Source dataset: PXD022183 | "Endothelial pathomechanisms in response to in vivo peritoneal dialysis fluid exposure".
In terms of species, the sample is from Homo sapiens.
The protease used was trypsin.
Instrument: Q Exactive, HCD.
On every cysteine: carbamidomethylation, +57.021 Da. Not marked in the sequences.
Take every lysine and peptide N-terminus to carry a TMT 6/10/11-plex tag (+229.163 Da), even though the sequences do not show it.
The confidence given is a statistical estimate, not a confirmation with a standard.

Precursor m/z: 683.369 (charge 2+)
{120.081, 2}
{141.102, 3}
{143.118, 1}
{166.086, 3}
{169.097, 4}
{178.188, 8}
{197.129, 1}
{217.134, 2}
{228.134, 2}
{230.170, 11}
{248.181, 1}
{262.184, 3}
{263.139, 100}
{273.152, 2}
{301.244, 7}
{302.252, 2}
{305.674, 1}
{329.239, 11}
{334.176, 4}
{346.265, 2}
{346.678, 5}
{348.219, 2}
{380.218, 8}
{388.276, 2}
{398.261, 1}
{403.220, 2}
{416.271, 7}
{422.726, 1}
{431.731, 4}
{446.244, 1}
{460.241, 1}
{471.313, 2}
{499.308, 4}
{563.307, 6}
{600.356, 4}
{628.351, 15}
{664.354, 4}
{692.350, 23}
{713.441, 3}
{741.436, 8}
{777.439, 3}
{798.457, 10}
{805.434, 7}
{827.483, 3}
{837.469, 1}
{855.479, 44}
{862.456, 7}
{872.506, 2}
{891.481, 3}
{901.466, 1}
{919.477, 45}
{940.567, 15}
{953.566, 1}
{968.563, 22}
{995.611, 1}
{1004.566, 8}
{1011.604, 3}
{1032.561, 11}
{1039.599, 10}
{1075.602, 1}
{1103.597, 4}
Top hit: VSM[Oxidation]ELGGLAPF [very high]
Monoisotopic mass: 1364.7213 Da
Intensity explained: 83%
Backbone bonds with an ion: 10 of 10
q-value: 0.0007
Species: Homo sapiens
Cleavage: one end was not made by the enzyme
Order not shown by the fragments: none
Identified fragments: 263.139 y2 | 919.477 b7 | 855.479 b7-CH4SO | 692.350 b4 | 968.563 b8-CH4SO | 628.351 b4-CH4SO | 1032.561 b8 | 329.239 b1 | 230.170 intact tag | 798.457 b6-CH4SO | 1039.599 b9-CH4SO | 1004.566 a8 | 741.436 b5-CH4SO | 862.456 b6 | 805.434 b5 | 416.271 b2 | 301.244 a1 | 563.307 b3 | 334.176 y3 | 169.097 int. AP | 499.308 b3-CH4SO | 1103.597 b9 | 664.354 a4 | 141.102 int. AP-CO | 166.086 y1 | 777.439 a5 | 891.481 a7 | 120.081 imm F | 388.276 a2 | 228.134 int. LGG | 901.466 b7-H2O | 1075.602 a9 | 398.261 b2-H2O